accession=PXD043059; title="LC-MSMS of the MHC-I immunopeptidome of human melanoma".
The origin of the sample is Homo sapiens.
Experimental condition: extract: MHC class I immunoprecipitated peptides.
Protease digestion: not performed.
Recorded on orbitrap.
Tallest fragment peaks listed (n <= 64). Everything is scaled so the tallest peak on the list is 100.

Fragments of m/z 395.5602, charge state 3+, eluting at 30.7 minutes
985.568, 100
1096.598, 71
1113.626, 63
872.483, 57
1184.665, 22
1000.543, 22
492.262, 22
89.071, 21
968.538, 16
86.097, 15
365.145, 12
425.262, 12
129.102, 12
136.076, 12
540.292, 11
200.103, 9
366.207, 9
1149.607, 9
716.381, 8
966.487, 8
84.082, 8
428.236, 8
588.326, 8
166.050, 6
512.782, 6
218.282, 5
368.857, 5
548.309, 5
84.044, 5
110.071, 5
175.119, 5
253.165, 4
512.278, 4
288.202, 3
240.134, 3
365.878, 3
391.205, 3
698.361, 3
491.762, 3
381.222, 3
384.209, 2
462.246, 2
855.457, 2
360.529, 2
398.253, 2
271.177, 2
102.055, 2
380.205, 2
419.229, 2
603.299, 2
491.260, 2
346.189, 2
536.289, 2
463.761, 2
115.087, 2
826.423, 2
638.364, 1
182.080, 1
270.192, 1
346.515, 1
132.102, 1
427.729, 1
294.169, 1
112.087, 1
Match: AQLRQYHRL (near certain, 99%)
Elemental formula: C52H85N19O13; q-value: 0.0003; From protein: Pre-mRNA-splicing factor SYF2 (SYF2, O95926); Protein positions: 130-138; Species: Homo sapiens; Precursor neutral mass: 1183.659 Da; Stretches of unproven order: none
Fragment annotation:
985.568, 100 = y7
1096.598, 71 = y8-NH3
1113.626, 63 = y8
872.483, 57 = y6
1184.665, 22 = p
1000.543, 22 = unknown
492.262, 22 = unknown
89.071, 21 = unknown
968.538, 16 = y7-NH3
86.097, 15 = Imm-L/I
365.145, 12 = unknown
425.262, 12 = y3
129.102, 12 = unknown
136.076, 12 = Imm-Y
540.292, 11 = unknown
200.103, 9 = b2
366.207, 9 = unknown
1149.607, 9 = unknown
716.381, 8 = y5
966.487, 8 = unknown
84.082, 8 = unknown
428.236, 8 = y6-NH3++
588.326, 8 = y4
166.050, 6 = unknown
512.782, 6 = unknown
218.282, 5 = unknown
368.857, 5 = unknown
548.309, 5 = unknown
84.044, 5 = Imm-Q-NH3
110.071, 5 = Imm-H
175.119, 5 = unknown
253.165, 4 = unknown
512.278, 4 = unknown
288.202, 3 = y2
240.134, 3 = unknown
365.878, 3 = unknown
391.205, 3 = unknown
698.361, 3 = unknown
491.762, 3 = unknown
381.222, 3 = unknown
384.209, 2 = unknown
462.246, 2 = unknown
855.457, 2 = y6-NH3
360.529, 2 = unknown
398.253, 2 = internal-QLR
271.177, 2 = y2-NH3
102.055, 2 = unknown
380.205, 2 = unknown
419.229, 2 = unknown
603.299, 2 = unknown
491.260, 2 = unknown
346.189, 2 = unknown
536.289, 2 = unknown
463.761, 2 = unknown
115.087, 2 = unknown
826.423, 2 = unknown
638.364, 1 = unknown
182.080, 1 = unknown
270.192, 1 = y2-H2O
346.515, 1 = unknown
132.102, 1 = y1
427.729, 1 = unknown
294.169, 1 = internal-HR
112.087, 1 = Imm-R-NH3